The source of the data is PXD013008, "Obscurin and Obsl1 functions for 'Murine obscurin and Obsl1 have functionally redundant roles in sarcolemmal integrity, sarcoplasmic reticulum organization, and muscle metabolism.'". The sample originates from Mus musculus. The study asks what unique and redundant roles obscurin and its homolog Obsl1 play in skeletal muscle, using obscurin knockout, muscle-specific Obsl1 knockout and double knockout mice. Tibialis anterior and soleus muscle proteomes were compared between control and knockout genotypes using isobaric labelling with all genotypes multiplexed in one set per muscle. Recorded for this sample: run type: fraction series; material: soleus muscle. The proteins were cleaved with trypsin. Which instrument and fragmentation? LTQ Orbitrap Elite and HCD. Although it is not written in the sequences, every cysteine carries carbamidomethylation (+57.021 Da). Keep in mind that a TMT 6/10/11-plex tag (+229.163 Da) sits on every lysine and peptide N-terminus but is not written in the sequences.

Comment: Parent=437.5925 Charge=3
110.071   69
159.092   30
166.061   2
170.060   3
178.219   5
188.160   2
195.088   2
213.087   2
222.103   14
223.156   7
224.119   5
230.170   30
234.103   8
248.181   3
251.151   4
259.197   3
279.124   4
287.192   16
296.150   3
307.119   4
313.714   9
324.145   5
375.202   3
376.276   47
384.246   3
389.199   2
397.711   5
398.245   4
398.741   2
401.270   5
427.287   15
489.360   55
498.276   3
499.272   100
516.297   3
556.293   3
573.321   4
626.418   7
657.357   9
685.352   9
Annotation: y1+ 376.28, y2+ 489.36, y3+ 626.42, y3++ 313.71, b1+ 287.19, b2+ 384.25, b3+ 499.27, b4+ 685.35, a1+ 259.20, a4+ 657.36, int PD 213.09, int HL-CO 223.16, int HL 251.15, int WH-CO 296.15, int WH 324.15, imm(H) 110.07, imm(W) 159.09, whole tag 230.17
Plausible peptides:
1) GPDWHLK, 0.99
Modified residues: only the fixed ones | Calculated monoisotopic mass: 1309.7549 Da | Precursor error: +0.6 ppm | Share of listed intensity explained: 80% | Backbone bonds with an ion: 6 of 6 | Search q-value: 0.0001